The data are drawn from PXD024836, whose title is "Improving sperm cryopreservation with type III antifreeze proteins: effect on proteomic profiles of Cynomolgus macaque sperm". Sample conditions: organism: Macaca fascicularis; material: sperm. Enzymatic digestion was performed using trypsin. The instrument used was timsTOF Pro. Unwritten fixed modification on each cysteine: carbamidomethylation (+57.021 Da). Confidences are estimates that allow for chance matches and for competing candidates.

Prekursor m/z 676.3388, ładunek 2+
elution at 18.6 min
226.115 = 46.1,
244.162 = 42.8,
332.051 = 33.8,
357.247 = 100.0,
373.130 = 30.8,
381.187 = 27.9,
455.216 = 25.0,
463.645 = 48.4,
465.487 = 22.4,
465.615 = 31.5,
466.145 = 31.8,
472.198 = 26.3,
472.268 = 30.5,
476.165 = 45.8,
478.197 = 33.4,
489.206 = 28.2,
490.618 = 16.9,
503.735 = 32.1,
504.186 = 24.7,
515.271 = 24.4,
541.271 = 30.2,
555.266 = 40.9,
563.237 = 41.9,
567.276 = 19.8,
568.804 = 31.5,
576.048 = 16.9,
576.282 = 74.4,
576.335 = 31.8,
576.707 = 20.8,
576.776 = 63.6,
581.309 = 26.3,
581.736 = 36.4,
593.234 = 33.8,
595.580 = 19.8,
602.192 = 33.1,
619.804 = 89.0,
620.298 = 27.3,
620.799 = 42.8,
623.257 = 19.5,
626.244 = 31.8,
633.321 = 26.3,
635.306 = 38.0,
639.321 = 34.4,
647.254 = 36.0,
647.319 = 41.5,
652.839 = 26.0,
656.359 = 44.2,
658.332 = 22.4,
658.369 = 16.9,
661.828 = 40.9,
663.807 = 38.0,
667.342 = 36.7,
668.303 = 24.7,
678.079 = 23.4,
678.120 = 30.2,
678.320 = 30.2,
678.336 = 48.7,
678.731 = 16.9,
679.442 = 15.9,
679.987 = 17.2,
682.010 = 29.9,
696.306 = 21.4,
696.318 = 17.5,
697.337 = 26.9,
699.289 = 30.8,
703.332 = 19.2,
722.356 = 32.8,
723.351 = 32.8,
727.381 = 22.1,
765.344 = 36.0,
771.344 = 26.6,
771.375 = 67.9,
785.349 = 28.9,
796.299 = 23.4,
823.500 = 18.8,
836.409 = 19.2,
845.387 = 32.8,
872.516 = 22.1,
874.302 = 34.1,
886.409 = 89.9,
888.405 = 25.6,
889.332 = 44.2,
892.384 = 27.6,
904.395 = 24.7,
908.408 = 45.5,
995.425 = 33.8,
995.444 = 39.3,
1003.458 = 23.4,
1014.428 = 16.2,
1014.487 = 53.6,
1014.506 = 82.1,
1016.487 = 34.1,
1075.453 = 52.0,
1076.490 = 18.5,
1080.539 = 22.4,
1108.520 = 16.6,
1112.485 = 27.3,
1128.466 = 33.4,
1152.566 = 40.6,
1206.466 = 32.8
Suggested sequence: LSHKDDSPDLPK, almost certain, 99%
Molecular formula: C58H94N16O21; Calculated mass: 1350.6779 Da; Matched intensity: 27%; Backbone bonds with an ion: 9 of 11; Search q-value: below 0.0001
Identified fragments: 244.162 y2, 357.247 y3, 381.187 int HKD, 472.268 y4, 567.276 y10-H2O²⁺, 576.282 y10²⁺, 581.309 b5, 619.804 y11²⁺, 639.321 y6-NH3, 656.359 y6, 667.342 precursor-H2O²⁺, 678.320 b6-H2O, 696.318 b6, 765.344 b7-H2O, 771.375 y7, 886.409 y8, 995.444 b9, 1014.506 y9, 1108.520 b10